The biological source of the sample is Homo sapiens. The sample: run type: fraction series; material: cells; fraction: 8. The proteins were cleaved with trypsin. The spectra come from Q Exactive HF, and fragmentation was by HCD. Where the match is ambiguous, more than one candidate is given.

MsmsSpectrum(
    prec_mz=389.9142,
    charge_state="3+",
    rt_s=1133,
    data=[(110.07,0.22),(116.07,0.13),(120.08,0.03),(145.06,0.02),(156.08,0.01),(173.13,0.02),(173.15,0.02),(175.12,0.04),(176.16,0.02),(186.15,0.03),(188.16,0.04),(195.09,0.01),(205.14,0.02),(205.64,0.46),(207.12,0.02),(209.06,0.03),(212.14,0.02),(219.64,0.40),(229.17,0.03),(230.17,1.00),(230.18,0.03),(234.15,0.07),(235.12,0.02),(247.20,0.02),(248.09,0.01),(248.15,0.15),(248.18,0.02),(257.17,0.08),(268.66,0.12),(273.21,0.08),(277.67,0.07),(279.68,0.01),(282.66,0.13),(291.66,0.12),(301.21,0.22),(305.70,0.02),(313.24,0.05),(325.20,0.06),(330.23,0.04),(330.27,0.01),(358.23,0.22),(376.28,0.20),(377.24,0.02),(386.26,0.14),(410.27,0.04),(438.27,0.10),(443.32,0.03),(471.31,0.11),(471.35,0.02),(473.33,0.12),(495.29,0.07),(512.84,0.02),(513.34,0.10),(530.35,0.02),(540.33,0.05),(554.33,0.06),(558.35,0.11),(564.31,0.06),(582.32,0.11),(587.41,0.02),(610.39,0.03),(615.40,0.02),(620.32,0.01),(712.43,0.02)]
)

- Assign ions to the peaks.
  - 116.07: y1 +P
- 473.33: y2 +K(tmt)
- 301.21: b1 +(tmt)-A
- 438.27: b2 +H
- 219.64: b2^2+
- 495.29: b3 +G
- 248.15: b3^2+
- 582.32: b4 +S
- 291.66: b4^2+
- 564.31: b4-H2O
- 282.66: b4-H2O^2+
- 273.21: a1
- 410.27: a2
- 554.33: a4
- 615.40: internal-GSLK(tmt)
- 110.07: imm(H)
- 230.17: whole tag

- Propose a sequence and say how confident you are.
  (tmt)-AHGSLK(tmt)P
Confidence: high

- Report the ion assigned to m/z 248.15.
  m/z 248.15 = b3^2+; the first 3 residues (AHG), charge 2+.

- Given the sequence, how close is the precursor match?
  The theoretical m/z is 389.9132, which gives an error of +2.6 ppm.

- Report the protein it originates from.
  Protein HTATIP2 (HTATIP2, Q9BUP3), residues 236 to 242.

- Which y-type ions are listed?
  y1 and y2.